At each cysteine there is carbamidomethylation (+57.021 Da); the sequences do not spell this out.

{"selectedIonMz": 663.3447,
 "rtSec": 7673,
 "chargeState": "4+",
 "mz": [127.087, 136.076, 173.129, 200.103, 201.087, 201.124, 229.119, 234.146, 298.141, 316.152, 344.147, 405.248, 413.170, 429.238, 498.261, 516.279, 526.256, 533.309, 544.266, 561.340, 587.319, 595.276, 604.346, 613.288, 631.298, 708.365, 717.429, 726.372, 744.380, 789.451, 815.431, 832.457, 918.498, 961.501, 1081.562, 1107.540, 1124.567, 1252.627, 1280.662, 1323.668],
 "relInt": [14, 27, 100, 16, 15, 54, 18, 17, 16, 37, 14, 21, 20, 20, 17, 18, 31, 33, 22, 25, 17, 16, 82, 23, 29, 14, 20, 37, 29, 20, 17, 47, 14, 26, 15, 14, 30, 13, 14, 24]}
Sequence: CLDLGSIIAEVRAQYEEIAQ(deam)RSK
P(correct): 55%
Lower-ranked matches: CLDLGSIIAEVRAQYEEIAQR(cit)SK (20%)
The site of the modification is ambiguous.
Explained peaks, assuming the first: 136.076 is imm(Y), 234.146 is y2, 815.431 is y7-NH3, 832.457 is y7, 961.501 is y8, 1107.540 is y9-NH3, 1124.567 is y9, 1252.627 is y10, 1323.668 is y11

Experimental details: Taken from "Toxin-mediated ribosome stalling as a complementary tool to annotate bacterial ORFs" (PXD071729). Species of origin: Mycobacterium tuberculosis H37Rv. Digestion of the proteins employed trypsin. Acquisition was done on Orbitrap Eclipse.